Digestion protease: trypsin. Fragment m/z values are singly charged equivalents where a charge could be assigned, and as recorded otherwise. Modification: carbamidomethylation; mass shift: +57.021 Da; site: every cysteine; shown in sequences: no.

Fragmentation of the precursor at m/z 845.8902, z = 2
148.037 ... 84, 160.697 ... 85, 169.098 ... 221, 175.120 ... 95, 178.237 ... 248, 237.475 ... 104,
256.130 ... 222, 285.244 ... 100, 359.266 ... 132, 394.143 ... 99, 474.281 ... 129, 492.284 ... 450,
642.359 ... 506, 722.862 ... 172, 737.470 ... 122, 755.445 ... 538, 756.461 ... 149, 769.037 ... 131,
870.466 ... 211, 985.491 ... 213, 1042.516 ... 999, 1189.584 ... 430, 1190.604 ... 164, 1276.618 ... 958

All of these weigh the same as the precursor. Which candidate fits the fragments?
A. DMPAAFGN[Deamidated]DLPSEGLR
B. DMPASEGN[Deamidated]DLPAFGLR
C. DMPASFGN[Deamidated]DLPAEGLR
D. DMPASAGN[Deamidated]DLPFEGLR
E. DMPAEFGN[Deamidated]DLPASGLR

C, DMPASFGN[Deamidated]DLPAEGLR. Matched b and y ions: 3 for A, 5 for B, 9 for C, 4 for D and 3 for E.

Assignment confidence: 99%
Peak assignments: 175.120: y1 +R | 642.359: y6 | 755.445: y7 +L | 870.466: y8 +D | 985.491: y9 +N[Deamidated] | 1042.516: y10 +G | 1189.584: y11 +F | 1276.618: y12 +S | 722.862: y14(2+) +PA | 169.098: internal-PA | 256.130: internal-PAS